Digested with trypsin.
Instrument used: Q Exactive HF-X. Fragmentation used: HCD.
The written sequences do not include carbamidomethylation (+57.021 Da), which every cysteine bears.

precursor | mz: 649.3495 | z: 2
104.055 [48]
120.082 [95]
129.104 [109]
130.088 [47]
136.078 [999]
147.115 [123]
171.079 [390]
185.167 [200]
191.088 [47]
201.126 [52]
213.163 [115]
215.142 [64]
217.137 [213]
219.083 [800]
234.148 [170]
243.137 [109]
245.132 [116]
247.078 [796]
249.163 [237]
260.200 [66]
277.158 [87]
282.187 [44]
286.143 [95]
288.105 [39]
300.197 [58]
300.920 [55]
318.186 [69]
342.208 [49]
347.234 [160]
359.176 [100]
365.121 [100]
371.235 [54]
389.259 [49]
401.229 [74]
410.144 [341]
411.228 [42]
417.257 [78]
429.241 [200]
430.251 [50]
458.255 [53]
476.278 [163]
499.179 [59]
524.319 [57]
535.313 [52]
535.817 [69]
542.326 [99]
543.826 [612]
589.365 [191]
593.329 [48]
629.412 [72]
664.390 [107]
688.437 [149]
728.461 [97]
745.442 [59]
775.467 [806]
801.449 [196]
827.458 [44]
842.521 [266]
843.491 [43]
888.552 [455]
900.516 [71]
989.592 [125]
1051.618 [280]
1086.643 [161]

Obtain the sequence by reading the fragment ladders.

Precursor (2+) at m/z 649.3495: neutral mass 1296.684 Da.

y series, C-terminal residue first, counted from water plus a proton (19.018):
y1 147.115: +128.097 = K
y2 234.148: +87.033 = S
y3 347.234: +113.086 = L/I
y4 476.278: +129.044 = E
y5 589.365: +113.087 = L/I
y6 688.437: +99.072 = V
y7 775.467: +87.030 = S
y8 888.552: +113.085 = L/I
y9 1051.618: +163.066 = Y
End of the y ladder to MH+: 246.07 = a gap (could be D + M, in either order)

From the N-terminus, the b series, with one proton (1.007) as its origin:
b2 247.078: +246.071 = a gap (could be D + M, in either order)
b3 410.144: +163.066 = Y

Partial sequence: [246.071 Da]YLSVLELSK. L stands for leucine or isoleucine, which have the same mass.

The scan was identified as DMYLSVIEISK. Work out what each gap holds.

- DM: calculated 246.067, observed 246.071
Total: 1296.664 Da calculated, 1296.684 Da from the precursor.

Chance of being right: 0.99
Fragment annotation: imm(Y) at 136.078; y7 at 775.467; a2 at 219.083; b2 at 247.078; y8 at 888.552; b3 at 410.144; y9 at 1051.618; int. YL-CO at 249.163; int. VI-CO at 185.167; int. SVIE at 429.241; y5 at 589.365; y2 at 234.148; y4 at 476.278; y3 at 347.234; y6 at 688.437; y1 at 147.115; int. VI at 213.163; int. IE at 243.137; y1-H2O at 129.104; int. YL at 277.158; int. IE-CO at 215.142; int. LSV at 300.197; int. LS at 201.126; int. VIE at 342.208; imm(M) at 104.055; y1-NH3 at 130.088; int. LSV-H2O at 282.187